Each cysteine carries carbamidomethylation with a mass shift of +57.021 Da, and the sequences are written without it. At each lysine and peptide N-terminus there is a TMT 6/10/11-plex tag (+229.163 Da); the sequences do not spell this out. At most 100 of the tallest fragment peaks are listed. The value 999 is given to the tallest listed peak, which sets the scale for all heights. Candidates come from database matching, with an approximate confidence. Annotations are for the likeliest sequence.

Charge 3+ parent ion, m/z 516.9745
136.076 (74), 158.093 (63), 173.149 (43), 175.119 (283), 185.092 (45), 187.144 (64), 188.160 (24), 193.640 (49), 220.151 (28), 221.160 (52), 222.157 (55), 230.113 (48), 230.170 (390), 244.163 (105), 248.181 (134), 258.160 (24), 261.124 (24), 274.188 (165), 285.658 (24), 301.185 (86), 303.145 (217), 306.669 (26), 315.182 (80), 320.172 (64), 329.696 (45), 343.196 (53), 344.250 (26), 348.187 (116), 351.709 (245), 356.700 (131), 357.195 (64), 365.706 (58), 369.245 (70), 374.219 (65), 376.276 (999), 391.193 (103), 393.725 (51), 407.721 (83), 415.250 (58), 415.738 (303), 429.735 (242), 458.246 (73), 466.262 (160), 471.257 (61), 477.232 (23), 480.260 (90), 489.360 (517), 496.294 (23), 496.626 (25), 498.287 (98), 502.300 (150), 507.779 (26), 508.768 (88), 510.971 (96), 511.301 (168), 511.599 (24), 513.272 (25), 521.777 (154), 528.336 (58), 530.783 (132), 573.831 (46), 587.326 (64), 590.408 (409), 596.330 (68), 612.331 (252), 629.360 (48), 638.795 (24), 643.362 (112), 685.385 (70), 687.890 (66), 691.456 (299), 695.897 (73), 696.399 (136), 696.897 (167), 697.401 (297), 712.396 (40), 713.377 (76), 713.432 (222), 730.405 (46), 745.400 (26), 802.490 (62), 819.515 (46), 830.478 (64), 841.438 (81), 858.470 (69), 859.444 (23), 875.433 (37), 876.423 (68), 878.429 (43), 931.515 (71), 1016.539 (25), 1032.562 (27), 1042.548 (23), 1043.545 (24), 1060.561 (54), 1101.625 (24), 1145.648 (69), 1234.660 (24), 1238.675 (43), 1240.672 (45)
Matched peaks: y1 376.276, y2 489.360, y3 590.408, y4 691.456, y5 819.515, b1++ 193.640, b2++ 258.160, b3 629.360, b3++ 315.182, b4 730.405, b4++ 365.706, b5 858.470, b5++ 429.735, b6++ 480.260, b7 1060.561, b7++ 530.783, b8++ 587.326, y5-NH3 802.490, y8-H2O 1145.648, b2-NH3 498.287, b3-NH3 612.331, b3-NH3++ 306.669, b4-H2O 712.396, b4-NH3 713.377, b4-H2O++ 356.700, b4-NH3++ 357.195, b5-NH3 841.438, b6-H2O++ 471.257, b7-H2O 1042.548, b7-H2O++ 521.777, a7 1032.562, p-H2O+++ 510.971, p-NH3+++ 511.301, int TQ 230.113, tag ion 230.170, b7-H2O isotope 1043.545
Proposed sequence: RENTQTTIK (99%)
Formula: C60[13C]8H119N17[15N]2O21 | Calculated monoisotopic mass: 1547.9037 Da | Error: -1.3 ppm | Bond coverage: 8 of 8 | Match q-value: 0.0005 | Protein match: Heterogeneous nuclear ribonucleoprotein K (HNRNPK, P61978) | Location: 171-179 | Species: Homo sapiens | Specificity: one end was not made by the enzyme | Order taken from the database: none

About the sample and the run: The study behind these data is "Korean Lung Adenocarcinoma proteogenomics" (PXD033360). Sample: Homo sapiens. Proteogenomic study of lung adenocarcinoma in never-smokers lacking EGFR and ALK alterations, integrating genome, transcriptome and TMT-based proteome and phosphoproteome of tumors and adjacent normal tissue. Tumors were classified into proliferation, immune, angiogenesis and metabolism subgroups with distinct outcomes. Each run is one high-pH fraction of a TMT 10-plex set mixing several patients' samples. Sample conditions: material: lung tissue; clinical group: never-smoker lung adenocarcinoma without EGFR or ALK alteration; extract: tryptic peptides, high-pH reversed-phase fraction, global proteome; fraction: 13. The peptides result from digestion with trypsin. Measured on Q Exactive (HCD).